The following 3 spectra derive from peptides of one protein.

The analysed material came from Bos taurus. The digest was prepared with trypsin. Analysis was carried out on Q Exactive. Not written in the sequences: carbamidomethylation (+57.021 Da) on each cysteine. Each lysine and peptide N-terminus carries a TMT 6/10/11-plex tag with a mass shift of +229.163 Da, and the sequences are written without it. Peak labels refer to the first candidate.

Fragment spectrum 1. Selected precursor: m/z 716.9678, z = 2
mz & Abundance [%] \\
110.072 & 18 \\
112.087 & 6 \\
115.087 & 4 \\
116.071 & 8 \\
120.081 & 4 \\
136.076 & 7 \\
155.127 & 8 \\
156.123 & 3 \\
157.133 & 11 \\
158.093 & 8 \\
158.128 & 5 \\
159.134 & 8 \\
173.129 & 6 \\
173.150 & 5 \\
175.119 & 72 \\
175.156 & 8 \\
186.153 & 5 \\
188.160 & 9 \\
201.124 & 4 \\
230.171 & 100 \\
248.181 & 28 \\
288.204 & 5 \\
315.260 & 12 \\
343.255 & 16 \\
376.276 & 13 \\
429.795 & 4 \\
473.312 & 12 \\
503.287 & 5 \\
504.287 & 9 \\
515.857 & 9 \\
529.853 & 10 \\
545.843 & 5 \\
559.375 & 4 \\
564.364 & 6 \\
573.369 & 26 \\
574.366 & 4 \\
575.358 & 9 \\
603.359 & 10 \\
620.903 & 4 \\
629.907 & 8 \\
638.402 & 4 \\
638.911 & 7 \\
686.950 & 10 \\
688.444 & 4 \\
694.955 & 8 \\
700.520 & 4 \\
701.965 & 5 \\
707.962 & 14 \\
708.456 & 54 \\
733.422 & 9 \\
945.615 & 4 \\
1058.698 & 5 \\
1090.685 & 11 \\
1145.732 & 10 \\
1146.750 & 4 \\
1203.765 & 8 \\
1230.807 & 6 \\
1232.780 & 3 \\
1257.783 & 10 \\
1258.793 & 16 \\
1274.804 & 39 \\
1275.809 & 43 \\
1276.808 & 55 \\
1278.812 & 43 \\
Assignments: immonium R-NH3 at 112.087; y1-NH3+ at 158.093; y1+ at 175.119; intact tag at 230.171; y2+ at 288.204; a1+ at 315.260; b1+ at 343.255; b4++ at 429.795; b5++ at 473.312; b6++ at 529.853; y8++ at 545.843; b7-H2O++ at 564.364; b7++ at 573.369; b8-H2O++ at 620.903; b8++ at 629.907; b2+ at 700.520; precursor-H2O++ at 707.962; precursor-NH3++ at 708.456; y7+ at 733.422; b5+ at 945.615; b6+ at 1058.698; y8+ at 1090.685; b7+ at 1145.732
Match: IKGTSLSIR
Certainty: 99%

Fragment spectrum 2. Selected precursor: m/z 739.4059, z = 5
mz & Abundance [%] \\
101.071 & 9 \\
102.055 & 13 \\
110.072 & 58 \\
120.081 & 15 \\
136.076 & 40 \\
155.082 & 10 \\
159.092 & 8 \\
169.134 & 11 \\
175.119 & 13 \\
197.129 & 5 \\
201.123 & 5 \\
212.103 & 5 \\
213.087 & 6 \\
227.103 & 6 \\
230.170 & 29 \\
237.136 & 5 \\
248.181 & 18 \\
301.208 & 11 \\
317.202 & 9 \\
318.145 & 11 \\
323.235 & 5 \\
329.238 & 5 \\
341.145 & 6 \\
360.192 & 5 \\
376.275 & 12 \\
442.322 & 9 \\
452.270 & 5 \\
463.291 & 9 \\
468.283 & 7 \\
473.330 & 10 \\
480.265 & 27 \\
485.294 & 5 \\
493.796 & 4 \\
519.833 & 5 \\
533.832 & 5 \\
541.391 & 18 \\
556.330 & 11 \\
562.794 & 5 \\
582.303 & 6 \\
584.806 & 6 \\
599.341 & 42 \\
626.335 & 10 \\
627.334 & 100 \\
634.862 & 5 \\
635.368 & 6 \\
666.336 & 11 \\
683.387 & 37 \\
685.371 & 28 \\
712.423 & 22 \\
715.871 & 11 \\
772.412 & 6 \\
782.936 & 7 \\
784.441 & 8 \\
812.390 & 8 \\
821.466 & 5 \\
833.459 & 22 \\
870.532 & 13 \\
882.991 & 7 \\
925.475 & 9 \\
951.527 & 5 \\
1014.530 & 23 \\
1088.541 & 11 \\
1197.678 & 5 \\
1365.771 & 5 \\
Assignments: immonium Q at 101.071; immonium E at 102.055; immonium H at 110.072; immonium Y at 136.076; y1+ at 175.119; intact tag at 230.170; b1+ at 301.208; y3++ at 323.235; int. NPE at 341.145; b3+ at 485.294; y6++ at 493.796; b4+ at 556.330; y8++ at 599.341; y9++ at 634.862; y9++ iso1 at 635.368; y10++ at 683.387; b5+ at 685.371; y12++ at 782.936; b6+ at 784.441; y13++ at 833.459; y14++ at 882.991; y15++ at 951.527; b17++ at 1014.530; y8+ at 1197.678; y10+ at 1365.771
Match: APSAEVEM[+15.9949]TAYVILAHVTAQPAPNPEDLKR
Certainty: 90%

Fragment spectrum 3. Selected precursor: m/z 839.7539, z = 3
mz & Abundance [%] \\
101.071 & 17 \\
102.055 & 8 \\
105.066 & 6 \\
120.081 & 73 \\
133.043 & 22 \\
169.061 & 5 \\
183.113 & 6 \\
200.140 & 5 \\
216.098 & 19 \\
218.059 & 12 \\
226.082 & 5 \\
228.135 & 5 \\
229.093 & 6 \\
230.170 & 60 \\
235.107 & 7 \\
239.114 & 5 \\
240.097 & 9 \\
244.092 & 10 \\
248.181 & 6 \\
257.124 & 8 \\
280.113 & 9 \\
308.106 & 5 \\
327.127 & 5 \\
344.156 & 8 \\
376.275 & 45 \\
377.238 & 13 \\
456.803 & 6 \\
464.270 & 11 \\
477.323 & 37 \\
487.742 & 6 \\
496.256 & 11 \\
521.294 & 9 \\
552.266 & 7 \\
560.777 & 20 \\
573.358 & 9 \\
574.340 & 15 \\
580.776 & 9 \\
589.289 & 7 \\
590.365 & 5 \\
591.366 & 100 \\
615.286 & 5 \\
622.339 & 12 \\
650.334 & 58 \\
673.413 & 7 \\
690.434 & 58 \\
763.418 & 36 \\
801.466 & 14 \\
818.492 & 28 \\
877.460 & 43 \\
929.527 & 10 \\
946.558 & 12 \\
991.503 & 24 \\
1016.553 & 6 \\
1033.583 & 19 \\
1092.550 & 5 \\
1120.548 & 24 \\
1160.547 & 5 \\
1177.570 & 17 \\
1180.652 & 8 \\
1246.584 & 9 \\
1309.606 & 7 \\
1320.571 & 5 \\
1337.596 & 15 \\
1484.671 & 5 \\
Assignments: immonium Q at 101.071; immonium E at 102.055; immonium F at 120.081; immonium C(cam) at 133.043; int. LN-CO at 200.140; int. SQ at 216.098; int. GC at 218.059; int. NE-H2O at 226.082; int. LN at 228.135; int. NN at 229.093; intact tag at 230.170; int. FS at 235.107; int. NE at 244.092; int. QQ at 257.124; int. CF-CO at 280.113; int. CF at 308.106; int. SQQ at 344.156; y1+ at 376.275; b1+ at 377.238; b2+ at 464.270; y2+ at 477.323; b3+ at 521.294; y3-H2O+ at 573.358; y3-NH3+ at 574.340; y3+ at 591.366; a4+ at 622.339; b4+ at 650.334; y4-NH3+ at 673.413; y4+ at 690.434; b5+ at 763.418; y5-NH3+ at 801.466; y5+ at 818.492; b6+ at 877.460; y6-NH3+ at 929.527; y6+ at 946.558; b7+ at 991.503; y7-NH3+ at 1016.553; y7+ at 1033.583; a8+ at 1092.550; b8+ at 1120.548; b9-NH3+ at 1160.547; b9+ at 1177.570; y8+ at 1180.652; a10+ at 1309.606; b10-NH3+ at 1320.571; b10+ at 1337.596; b11+ at 1484.671
Match: FSGELNNEGCFSQQVNTK
Certainty: 99%

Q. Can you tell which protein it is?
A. Alpha-2-macroglobulin (A2M, Q7SIH1).